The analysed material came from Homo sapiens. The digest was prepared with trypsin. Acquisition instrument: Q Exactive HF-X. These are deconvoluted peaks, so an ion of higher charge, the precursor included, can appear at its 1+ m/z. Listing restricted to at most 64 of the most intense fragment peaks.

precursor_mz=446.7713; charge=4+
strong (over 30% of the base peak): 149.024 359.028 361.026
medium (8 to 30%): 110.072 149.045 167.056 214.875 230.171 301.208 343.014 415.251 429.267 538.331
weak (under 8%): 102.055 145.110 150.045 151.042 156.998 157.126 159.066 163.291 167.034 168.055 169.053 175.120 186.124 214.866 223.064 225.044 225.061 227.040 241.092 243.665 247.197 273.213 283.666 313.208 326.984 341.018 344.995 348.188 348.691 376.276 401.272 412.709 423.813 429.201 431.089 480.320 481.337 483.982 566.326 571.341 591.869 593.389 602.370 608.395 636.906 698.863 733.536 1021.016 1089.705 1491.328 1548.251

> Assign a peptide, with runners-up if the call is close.
[+229.1629]-AQHEENIK[+229.1629]K[+229.1629]
ID confidence: very high
Runners-up: none in contention

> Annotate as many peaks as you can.
102.055: immonium E
110.072: immonium H
230.171: intact tag
273.213: a1
283.666: b3^2+
301.208: b1
348.188: b4^2+
376.276: y1
401.272: a2
412.709: b5^2+
423.813: y3^2+
429.267: b2
538.331: a3
566.326: b3
733.536: y2
1089.705: y5

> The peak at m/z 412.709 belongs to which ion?
The ion b5^2+ gives the peak at m/z 412.709; it corresponds to the first 5 residues (AQHEE), charge 2+.

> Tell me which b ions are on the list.
b1, b2, b3, b4 and b5.

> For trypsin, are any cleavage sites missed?
The number of missed sites is 1: after K8.

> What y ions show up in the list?
y1, y2, y3 and y5.